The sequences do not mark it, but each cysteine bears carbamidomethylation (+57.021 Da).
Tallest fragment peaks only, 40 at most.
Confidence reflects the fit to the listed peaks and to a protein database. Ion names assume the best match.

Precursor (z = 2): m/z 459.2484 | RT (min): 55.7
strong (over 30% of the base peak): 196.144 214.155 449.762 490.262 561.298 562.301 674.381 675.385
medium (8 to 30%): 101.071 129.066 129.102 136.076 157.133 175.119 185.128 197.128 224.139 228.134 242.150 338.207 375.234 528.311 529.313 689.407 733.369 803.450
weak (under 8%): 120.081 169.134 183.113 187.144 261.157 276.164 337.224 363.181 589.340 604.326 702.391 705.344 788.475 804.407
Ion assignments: 175.119 [y1], 363.181 [y3], 604.326 [y5], 733.369 [y6], 804.407 [y7], 185.128 [b2], 157.133 [a2], 101.071 [imm. Q]
Possible peptides:
1. LAEQIMGR 90%
Modifications: none | Formula: C38H68N12O12S | Monoisotopic mass: 916.4800 Da | Bond coverage: 5 of 7 | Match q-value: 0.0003 | Order not shown by the fragments: Q4-I5, M6-G7
Probable second peptide in the scan: QIIADVTR (2+, m/z 458.27): 242.150 [b2], 276.164 [y2], 375.234 [y3], 490.262 [y4], 561.298 [y5], 674.381 [y6]

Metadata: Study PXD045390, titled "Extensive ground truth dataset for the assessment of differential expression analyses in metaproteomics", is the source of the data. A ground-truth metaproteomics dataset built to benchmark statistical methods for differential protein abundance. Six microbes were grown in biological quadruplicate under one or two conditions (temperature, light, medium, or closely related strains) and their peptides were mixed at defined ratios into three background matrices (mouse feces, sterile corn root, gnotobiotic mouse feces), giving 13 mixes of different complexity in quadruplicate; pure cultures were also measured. Digested with trypsin. Instrument: Orbitrap Exploris 480, HCD.